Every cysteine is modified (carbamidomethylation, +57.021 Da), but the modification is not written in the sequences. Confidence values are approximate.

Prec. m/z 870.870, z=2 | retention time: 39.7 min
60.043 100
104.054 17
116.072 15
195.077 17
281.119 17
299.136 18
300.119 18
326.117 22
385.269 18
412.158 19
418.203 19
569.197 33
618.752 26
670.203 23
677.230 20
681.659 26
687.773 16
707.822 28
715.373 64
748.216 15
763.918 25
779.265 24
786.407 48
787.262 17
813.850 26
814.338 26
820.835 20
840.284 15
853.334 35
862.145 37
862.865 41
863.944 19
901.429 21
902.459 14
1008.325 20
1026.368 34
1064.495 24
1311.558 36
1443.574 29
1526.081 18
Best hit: NPSMCSYDAPSINER
Confidence: very high
Elemental formula: C70H109N21O27S2; Calculated monoisotopic mass: 1739.7243 Da; Explained intensity: 44%; Bonds covered: 8 of 14; Source protein: Stilbene synthase 4 (STS4, A0A1B2LQU7); Neutral mass: 1739.725 Da; Cleavage: one end was not made by the enzyme; Stretches of unproven order: P2-S3, C5-S6, P10-I12, N13-R15
Peaks accounted for: y3 at 418.203, y6 at 715.373, y7 at 786.407, y8 at 901.429, y9 at 1064.495, y11 at 1311.558, y14^2 at 813.850, b3 at 299.136, b6 at 677.230, b9 at 1026.368, b2-17 at 195.077, b4-18 at 412.158, S immonium at 60.043, M immonium at 104.054

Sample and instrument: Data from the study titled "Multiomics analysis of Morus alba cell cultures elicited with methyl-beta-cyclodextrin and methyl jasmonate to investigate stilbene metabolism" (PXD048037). organism=Morus alba. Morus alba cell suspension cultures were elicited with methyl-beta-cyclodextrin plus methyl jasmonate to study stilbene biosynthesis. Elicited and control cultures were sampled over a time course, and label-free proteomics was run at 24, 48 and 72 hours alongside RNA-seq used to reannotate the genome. Lyophilized cells washed, phenol protein extraction, methanol/ammonium acetate precipitation, trypsin digestion, C18 cleanup; Agilent 1290 UHPLC with AdvanceBio Peptide mapping column, 3-40% ACN gradient, 6550 iFunnel Q-TOF, Auto MS/MS top 20, label-free. The digestion used trypsin. Fragment spectra were generated by CID and measured on 6550 iFunnel Q-TOF LC/MS.